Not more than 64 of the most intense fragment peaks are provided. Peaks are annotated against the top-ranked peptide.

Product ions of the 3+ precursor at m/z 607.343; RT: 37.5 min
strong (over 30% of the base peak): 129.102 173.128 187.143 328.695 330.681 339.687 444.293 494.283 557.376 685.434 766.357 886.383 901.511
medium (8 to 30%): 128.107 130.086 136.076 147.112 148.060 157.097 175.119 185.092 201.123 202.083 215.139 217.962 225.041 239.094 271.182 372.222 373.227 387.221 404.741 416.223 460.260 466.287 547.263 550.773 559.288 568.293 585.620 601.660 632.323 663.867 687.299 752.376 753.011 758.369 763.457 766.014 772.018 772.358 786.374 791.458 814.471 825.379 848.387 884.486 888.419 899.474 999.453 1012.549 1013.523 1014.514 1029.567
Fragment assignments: 175.12 (y1 +R) | 444.29 (y4 +GIV) | 557.38 (y5 +I) | 685.43 (y6 +Q) | 814.47 (y7 +E) | 901.51 (y8 +S) | 1029.57 (y9 +Q) | 663.87 (y12++ +PSL) | 494.28 (b4) | 339.69 (b6++ +PS) | 791.46 (b7 +L) | 460.26 (b8++ +Q) | 568.29 (b10++ +SE) | 632.32 (b11++ +Q) | 884.49 (y8-NH3) | 1012.55 (y9-NH3) | 330.68 (b6-H2O++) | 387.22 (b7-H2O++) | 559.29 (b10-H2O++) | 466.29 (a4) | 763.46 (a7) | 601.66 (precursor-NH3+++) | 157.10 (PS-CO internal) | 173.13 (SL-CO internal) | 185.09 (PS internal) | 201.12 (SL internal)
Plausible peptides:
- IRSHPSLQSEQIGIVR	near certain
Modified residues: none
Molecular formula: C78H134N26O24
Calculated mass: 1819.0064 Da
Share of listed intensity explained: 53%
Backbone bonds with an ion: 9 of 15
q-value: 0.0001
Protein's organism: Mus musculus
Measured neutral mass: 1819.007 Da

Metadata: Organism of origin: Mus musculus. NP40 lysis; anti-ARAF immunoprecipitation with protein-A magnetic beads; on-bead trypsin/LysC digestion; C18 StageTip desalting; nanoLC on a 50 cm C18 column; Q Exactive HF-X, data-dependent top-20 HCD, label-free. Conditions of this sample: strain: NRAS-mutated mouse melanoma cells; material: cultured melanoma cells; medium: HAM F-12 with 10% fetal bovine serum; extract: anti-ARAF immunoprecipitation, on-bead tryptic digest. Proteins were proteolysed with trypsin. Fragment spectra were generated by HCD and measured on Q Exactive HF-X.